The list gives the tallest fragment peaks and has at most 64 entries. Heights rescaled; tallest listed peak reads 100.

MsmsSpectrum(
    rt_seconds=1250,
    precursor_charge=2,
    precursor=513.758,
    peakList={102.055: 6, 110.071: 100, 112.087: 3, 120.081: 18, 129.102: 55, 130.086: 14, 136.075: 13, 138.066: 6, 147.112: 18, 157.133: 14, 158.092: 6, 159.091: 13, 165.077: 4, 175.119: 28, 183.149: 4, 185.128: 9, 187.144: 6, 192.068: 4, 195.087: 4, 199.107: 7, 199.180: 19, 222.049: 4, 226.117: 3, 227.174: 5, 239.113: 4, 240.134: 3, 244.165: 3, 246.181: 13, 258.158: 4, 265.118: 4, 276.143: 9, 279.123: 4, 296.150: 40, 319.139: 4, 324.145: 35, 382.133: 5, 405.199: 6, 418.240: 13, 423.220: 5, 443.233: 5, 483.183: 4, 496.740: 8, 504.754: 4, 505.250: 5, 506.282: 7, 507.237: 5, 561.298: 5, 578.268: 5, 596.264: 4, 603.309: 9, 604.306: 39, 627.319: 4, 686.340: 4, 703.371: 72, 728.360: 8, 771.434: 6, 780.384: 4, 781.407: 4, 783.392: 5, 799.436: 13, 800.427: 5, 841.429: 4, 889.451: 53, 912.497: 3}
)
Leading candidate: HWVGESGVR
Confidence: firm
Calculated monoisotopic mass: 1025.5043 Da | Explained intensity: 53% | Cleavages seen: 5 of 8 | Order not fixed by the main ion series: G4-E5, S6-V8
Fragment annotation: [(102.055, "E immonium"), (110.071, "H immonium"), (112.087, "R-NH3 immonium"), (158.092, "y1-NH3"), (159.091, "W immonium"), (175.119, "y1"), (296.150, "a2"), (324.145, "b2"), (405.199, "b3-H2O"), (418.240, "y4"), (504.754, "parent-H2O²⁺"), (505.250, "parent-NH3²⁺"), (604.306, "y6"), (686.340, "y7-NH3"), (703.371, "y7"), (889.451, "y8")]

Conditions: The protease used was trypsin. For these measurements the instrument was Q Exactive HF.